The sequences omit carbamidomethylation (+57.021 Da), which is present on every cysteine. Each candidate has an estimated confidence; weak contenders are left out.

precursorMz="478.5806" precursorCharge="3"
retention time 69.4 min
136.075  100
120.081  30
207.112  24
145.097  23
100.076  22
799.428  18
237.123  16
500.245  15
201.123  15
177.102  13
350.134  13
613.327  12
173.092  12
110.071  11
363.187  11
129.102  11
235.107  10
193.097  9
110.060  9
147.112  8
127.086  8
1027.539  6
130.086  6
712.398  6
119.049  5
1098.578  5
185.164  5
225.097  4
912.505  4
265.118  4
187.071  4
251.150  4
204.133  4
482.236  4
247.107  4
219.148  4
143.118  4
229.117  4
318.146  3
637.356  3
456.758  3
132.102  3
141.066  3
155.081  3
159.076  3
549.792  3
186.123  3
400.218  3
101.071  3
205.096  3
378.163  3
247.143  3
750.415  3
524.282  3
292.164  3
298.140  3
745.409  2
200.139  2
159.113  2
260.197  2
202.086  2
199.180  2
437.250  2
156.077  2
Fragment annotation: 147.112 -> y1 | 363.187 -> y3 | 500.245 -> y4 | 613.327 -> y5 | 712.398 -> y6 | 799.428 -> y7 | 400.218 -> y7²⁺ | 912.505 -> y8 | 456.758 -> y8²⁺ | 1027.539 -> y9 | 1098.578 -> y10 | 549.792 -> y10²⁺ | 173.092 -> b2 | 129.102 -> y1-H2O | 130.086 -> y1-NH3 | 482.236 -> y4-H2O | 155.081 -> b2-H2O | 318.146 -> b3-H2O | 145.097 -> a2 | 159.076 -> internal-AD-CO | 187.071 -> internal-AD | 201.123 -> internal-LS | 207.112 -> internal-YA-CO | 225.097 -> internal-HS | 229.117 -> internal-DL | 235.107 -> internal-YA | 237.123 -> internal-TY-CO | 247.107 -> internal-TY-H2O | 251.150 -> internal-LH | 265.118 -> internal-TY | 350.134 -> internal-YAD | 437.250 -> internal-SVLH | 110.071 -> imm H | 136.075 -> imm Y
Possible identities: {"ATYADLSVLHSEK": "very high"}
Modifications: none | Elemental formula: C63H100N16O22 | Error: +0.1 ppm | Explained intensity: 70% | Backbone bonds with an ion: 10 of 12 | Protein match: Embryonic 1 beta-globin (hbbe1.3, O93548) | Measured neutral mass: 1432.720 Da | Order not fixed by the main ion series: A1-T2, S11-E12

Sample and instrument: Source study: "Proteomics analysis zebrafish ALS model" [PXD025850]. This one is from Danio rerio. Protein digestion was performed with trypsin. Recorded on Q Exactive.